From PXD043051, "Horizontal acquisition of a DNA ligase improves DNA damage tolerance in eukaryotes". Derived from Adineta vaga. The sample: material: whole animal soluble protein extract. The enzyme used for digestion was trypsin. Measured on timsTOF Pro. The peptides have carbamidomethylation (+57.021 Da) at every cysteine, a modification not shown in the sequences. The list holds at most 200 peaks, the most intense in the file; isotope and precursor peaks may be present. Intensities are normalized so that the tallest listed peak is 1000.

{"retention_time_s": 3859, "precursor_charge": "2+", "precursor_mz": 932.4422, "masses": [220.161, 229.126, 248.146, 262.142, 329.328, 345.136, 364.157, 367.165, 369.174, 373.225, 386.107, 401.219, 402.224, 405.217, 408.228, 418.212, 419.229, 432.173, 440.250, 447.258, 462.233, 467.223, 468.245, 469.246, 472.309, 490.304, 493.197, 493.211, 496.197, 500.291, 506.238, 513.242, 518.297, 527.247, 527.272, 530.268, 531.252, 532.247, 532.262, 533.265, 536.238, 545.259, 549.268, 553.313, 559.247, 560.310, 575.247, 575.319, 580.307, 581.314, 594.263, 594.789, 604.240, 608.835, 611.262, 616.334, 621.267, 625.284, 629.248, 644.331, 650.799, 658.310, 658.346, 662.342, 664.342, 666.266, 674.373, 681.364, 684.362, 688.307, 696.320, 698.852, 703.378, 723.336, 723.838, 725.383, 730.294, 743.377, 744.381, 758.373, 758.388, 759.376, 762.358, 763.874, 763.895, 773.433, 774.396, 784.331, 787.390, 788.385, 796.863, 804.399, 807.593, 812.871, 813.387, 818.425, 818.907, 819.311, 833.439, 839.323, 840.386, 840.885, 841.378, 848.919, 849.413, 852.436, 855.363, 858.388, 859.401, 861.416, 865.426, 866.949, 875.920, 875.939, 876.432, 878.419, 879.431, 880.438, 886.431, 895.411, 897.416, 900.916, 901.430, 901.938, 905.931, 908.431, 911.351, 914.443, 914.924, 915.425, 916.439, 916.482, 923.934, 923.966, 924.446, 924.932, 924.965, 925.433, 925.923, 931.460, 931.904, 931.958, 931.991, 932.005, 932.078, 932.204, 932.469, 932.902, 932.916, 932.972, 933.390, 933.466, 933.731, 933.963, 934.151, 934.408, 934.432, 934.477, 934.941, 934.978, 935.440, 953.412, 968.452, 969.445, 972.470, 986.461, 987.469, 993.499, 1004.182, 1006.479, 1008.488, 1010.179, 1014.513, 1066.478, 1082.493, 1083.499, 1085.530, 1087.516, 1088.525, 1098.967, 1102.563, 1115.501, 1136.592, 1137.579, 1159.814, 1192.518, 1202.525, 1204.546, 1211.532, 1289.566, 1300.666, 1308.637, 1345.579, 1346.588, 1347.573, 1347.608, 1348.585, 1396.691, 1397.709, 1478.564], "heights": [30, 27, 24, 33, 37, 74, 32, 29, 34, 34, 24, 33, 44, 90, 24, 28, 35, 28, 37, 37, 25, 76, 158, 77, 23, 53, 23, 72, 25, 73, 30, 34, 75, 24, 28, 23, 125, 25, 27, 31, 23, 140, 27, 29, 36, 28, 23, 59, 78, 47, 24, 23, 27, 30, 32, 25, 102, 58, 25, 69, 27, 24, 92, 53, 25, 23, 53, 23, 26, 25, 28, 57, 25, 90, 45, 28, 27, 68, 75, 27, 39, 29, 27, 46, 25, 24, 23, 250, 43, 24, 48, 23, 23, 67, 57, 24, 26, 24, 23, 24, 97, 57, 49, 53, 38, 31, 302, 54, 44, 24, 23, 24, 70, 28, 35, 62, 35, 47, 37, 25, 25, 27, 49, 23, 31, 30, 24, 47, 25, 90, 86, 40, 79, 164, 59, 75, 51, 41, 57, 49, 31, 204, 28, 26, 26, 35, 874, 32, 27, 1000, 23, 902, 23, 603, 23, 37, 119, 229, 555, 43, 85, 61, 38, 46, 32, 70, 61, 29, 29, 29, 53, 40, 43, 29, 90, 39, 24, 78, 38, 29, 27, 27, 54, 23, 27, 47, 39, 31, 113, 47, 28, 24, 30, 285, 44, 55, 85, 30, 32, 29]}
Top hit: AISFVGSDTAGN[Deamidated]YIYER
ID confidence: 98%
Modifications: deamidation on N12
Elemental formula: C83H122N20O29
Theoretical neutral mass: 1862.8687 Da
Matched intensity: 16%
Backbone bonds with an ion: 13 of 16
Residues the ladder does not order: A1-I2, Y15-R17
Explained peaks:
467.22: y3
580.31: y4
743.38: y5
858.39: y6
915.43: y7
986.46: y8
1087.52: y9
1202.53: y10
1289.57: y11
1346.59: y12
723.34: y13^2
796.86: y14^2
840.39: y15^2
419.23: b4
518.30: b5
575.32: b6
662.34: b7
878.42: b9
1006.48: b11
897.42: y7-18
968.45: y8-18
969.45: y8-17
401.22: b4-18
500.29: b5-18
644.33: b7-18
759.38: b8-18
490.30: a5
923.93: precursor-17^2
447.26: internal-ISFV
581.31: y4 iso1
723.84: y13^2 iso1
840.89: y15^2 iso1
987.47: y8 iso1
1088.53: y9 iso1